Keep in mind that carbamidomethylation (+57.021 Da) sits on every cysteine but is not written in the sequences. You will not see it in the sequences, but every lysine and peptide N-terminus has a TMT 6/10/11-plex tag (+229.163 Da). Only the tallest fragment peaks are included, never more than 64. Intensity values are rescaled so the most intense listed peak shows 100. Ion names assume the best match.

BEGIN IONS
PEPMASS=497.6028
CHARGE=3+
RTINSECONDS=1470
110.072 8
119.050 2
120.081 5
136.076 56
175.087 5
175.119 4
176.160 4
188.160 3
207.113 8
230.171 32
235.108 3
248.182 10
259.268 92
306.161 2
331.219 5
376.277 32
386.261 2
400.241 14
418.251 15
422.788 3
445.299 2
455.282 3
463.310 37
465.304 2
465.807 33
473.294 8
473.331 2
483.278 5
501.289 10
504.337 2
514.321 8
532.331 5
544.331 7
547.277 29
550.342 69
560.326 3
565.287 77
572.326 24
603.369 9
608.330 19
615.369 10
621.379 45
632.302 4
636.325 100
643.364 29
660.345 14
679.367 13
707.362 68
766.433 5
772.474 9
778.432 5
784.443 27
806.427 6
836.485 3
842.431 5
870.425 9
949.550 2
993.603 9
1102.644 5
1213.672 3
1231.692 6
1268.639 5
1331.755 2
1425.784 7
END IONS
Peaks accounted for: y1 +K = 376.277 | y2 +S = 463.310 | y3 +S = 550.342 | y4 +A = 621.379 | y5 +Y = 784.443 | b1 +T = 331.219 | b2 +S = 418.251 | b3 +M(ox) = 565.287 | b4 +A = 636.325 | b5 +A = 707.362 | b6 +Y = 870.425 | y2-H2O = 445.299 | y3-H2O = 532.331 | y4-H2O = 603.369 | y5-H2O = 766.433 | b2-H2O = 400.241 | b3-CH4SO = 501.289 | b3-H2O = 547.277 | b4-CH4SO = 572.326 | b5-CH4SO = 643.364 | b6-CH4SO = 806.427 | a4 = 608.330 | a5 = 679.367 | a6 = 842.431 | int. AY-CO = 207.113 | int. AY = 235.108 | Imm-Y = 136.076 | intact tag = 230.171
Leading candidate: TSM(ox)AAYASSK, 99%
Modifications: oxidation on M3; Calculated monoisotopic mass: 1489.7852 Da; Cleavages seen: 9 of 9; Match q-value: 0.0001; Protein: 2,3-dihydro-2,3-dihydroxybenzoate dehydrogenase (dhbA, P39071); Protein's organism: Bacillus subtilis; Neutral mass: 1489.787 Da; Residues the ladder does not order: none

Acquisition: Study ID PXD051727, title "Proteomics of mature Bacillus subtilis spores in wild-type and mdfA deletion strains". The sample comes from Bacillus subtilis PY79. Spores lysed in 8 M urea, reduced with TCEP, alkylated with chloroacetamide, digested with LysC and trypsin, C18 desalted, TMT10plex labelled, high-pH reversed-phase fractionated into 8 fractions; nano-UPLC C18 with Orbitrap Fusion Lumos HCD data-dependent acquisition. Experimental condition: strain: PY79; material: mature spores; extract: high pH reversed-phase peptide fraction; fraction: 4. Digestion protease: trypsin.